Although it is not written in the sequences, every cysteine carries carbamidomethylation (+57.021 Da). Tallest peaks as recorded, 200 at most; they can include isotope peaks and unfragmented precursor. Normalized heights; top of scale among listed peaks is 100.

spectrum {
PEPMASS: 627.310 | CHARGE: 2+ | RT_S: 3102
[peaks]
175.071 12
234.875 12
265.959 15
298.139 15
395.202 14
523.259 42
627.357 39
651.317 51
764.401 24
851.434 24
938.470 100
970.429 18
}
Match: DSISSLQGAGYR (near certain)
Modified residues: none | Chemical formula: C52H84N16O20 | Calculated mass: 1252.6048 Da | Intensity explained: 77% | Bond coverage: 6 of 11 | Observed mass: 1252.605 Da | Residues whose order the peaks leave open: D1-I3, G8-A9, G10-R12
Fragment ions:
ion	m/z
y9	938.470
y6	651.317
y5	523.259
y8	851.434
y7	764.401
b3-H2O	298.139
y3	395.202
a2	175.071

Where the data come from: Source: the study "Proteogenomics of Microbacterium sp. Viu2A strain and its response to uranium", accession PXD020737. Sampled organism(s): Microbacterium sp. The sample: strain: Viu2A. Protease: trypsin. The instrument used was Q Exactive HF.